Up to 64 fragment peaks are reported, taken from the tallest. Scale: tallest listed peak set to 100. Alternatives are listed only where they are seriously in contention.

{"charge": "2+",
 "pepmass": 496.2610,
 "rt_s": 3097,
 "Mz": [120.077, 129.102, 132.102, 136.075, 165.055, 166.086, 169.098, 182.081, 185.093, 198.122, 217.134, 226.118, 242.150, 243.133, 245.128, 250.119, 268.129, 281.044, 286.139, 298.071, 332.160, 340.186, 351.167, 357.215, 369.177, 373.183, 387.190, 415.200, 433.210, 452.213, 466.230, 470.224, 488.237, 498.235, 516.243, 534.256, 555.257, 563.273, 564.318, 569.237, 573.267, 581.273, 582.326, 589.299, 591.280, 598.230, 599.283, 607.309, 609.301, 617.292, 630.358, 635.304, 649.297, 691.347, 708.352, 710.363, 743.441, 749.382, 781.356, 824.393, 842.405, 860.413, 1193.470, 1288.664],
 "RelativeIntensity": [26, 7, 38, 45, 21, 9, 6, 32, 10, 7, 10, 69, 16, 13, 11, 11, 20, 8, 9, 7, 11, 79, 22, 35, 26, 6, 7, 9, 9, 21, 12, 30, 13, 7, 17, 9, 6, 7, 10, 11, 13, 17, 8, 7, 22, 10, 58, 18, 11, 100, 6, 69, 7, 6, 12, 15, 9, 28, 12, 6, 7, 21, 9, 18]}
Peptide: FPSTTTPQI
Chance of being right: 0.95
Other candidates: none close
Calculated mass: 990.5022 Da; Precursor error: +5.3 ppm; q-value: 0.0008; Protein: E3 ISG15--protein ligase HERC5 (HERC5, Q9UII4); Measured neutral mass: 990.507 Da; Residues the ladder does not order: F1-P2, P7-Q8
Peak assignments: 617.292 = b6-H2O | 340.186 = y3-NH3 | 635.304 = b6 | 132.102 = y1 | 357.215 = y3 | 860.413 = b8 | 268.129 = internal-PST-H2O | 607.309 = a6 | 516.243 = b5-H2O | 242.150 = y2-H2O | 488.237 = internal-PSTTT | 243.133 = y2-NH3 | 245.128 = b2 | 332.160 = b3 | 217.134 = a2 | 433.210 = b4 | 415.200 = b4-H2O | 534.256 = b5 | 286.139 = internal-PST | 842.405 = b8-H2O | 387.190 = internal-PSTT

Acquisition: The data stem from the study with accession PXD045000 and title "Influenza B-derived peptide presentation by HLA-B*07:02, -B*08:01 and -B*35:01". Sampled organism(s): Homo sapiens. Conditions of this sample: strain: C1R.B*35:01; material: B-lymphoblastoid cells; genotype: transfected with HLA-B*35:01; treatment: uninfected; extract: HLA class I peptides immunopurified with W6/32 antibody; fraction: pool 5. Keep in mind that nobody digested this sample with a protease before measuring it. Spectra were acquired on Q Exactive.